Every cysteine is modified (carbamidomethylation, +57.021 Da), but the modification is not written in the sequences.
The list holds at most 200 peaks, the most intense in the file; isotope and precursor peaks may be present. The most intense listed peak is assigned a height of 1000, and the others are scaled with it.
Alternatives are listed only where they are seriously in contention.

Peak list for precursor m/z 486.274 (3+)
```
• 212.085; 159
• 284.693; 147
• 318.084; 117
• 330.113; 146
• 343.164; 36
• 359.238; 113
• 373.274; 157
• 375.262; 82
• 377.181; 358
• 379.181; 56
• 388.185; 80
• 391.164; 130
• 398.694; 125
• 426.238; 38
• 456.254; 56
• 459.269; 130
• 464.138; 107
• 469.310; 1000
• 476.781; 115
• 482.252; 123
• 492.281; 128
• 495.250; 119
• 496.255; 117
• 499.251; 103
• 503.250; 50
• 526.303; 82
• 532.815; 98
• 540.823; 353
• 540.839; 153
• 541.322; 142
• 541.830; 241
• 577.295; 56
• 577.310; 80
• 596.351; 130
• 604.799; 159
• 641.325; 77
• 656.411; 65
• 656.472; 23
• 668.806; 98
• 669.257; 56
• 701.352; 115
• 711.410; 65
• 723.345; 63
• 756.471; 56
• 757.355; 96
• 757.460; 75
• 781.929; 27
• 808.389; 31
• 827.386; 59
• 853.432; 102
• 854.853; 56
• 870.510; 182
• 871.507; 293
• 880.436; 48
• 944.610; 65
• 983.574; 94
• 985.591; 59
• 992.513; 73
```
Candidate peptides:
1. NYVPINTSVPPKK (very high)
Mods: none
Elemental formula: C67H109N17O19
Theoretical neutral mass: 1455.8086 Da
Explained intensity: 34%
Bonds covered: 6 of 12
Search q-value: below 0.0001
Protein: Peptidoglycan hydrolase (Fjoh_1913, A5FIM2)
Position in protein: 223-235
Organism: Flavobacterium johnsoniae
Measured neutral mass: 1455.800 Da
Order not shown by the fragments: N1-V3, T7-S8, P10-K13
What each peak is: 469.310 y4, 377.181 b3, 540.823 y10 2+, 870.510 y8, 284.693 y5 2+, 541.322 y10 2+ 13C, 701.352 b6, 983.574 y9, 756.471 y7

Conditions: Source organism: Flavobacterium johnsoniae. Sample details: medium: CYE medium. The proteins had been digested by trypsin. Instrument for these spectra: timsTOF Pro.